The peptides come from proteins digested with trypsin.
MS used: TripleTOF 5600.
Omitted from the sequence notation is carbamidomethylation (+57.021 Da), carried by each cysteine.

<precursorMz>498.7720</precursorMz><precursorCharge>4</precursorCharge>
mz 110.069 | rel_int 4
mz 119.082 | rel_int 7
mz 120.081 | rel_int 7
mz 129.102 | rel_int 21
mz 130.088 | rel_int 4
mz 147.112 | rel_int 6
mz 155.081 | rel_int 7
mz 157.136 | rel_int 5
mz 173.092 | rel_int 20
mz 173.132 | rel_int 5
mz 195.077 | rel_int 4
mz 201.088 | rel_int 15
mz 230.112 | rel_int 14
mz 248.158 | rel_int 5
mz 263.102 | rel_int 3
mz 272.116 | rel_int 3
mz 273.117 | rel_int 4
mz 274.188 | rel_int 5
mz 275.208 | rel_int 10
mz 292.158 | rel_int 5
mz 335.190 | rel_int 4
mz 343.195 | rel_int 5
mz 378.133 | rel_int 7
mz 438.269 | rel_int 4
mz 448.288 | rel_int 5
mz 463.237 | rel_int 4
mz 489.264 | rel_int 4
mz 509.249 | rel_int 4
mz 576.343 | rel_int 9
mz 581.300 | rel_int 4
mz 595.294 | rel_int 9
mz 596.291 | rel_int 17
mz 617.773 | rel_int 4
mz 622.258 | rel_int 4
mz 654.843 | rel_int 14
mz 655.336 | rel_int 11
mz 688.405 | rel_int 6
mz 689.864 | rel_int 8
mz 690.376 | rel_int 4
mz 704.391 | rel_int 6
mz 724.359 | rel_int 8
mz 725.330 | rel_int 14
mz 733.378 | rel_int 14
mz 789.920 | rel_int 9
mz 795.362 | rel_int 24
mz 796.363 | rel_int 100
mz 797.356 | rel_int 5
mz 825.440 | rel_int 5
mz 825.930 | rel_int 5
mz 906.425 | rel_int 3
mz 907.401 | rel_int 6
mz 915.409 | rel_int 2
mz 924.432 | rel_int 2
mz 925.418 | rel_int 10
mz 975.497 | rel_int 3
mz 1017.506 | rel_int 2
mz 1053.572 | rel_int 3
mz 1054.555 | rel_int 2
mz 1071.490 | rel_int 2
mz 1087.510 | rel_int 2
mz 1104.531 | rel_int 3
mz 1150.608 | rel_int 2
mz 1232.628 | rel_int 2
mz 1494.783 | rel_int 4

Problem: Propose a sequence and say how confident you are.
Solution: {"TQIAISPNNHEVHIYKK": 0.99}

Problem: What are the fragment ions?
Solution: 147.112 (y1) | 275.208 (y2) | 438.269 (y3) | 688.405 (y5) | 1053.572 (y8) | 689.864 (y11 2+) | 733.378 (y12 2+) | 789.920 (y13 2+) | 230.112 (b2) | 343.195 (b3) | 825.440 (b8) | 129.102 (y1-H2O) | 130.088 (y1-NH3) | 1150.608 (y9-NH3) | 724.359 (y12-H2O 2+) | 110.069 (imm. H)

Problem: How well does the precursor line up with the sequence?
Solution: Using the theoretical m/z of 498.7720, one obtains an error of 0.0 ppm.

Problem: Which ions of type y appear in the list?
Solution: y1, y2, y3, y5, y8, y11, y12 and y13.

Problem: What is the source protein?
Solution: Actin related protein 2/3 complex, subunit 1A (A0A8C1IPP0), residues 86 to 102 (shared; other genes: 3).

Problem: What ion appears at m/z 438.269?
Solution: m/z 438.269: y3, the last 3 residues (YKK), charge 1+.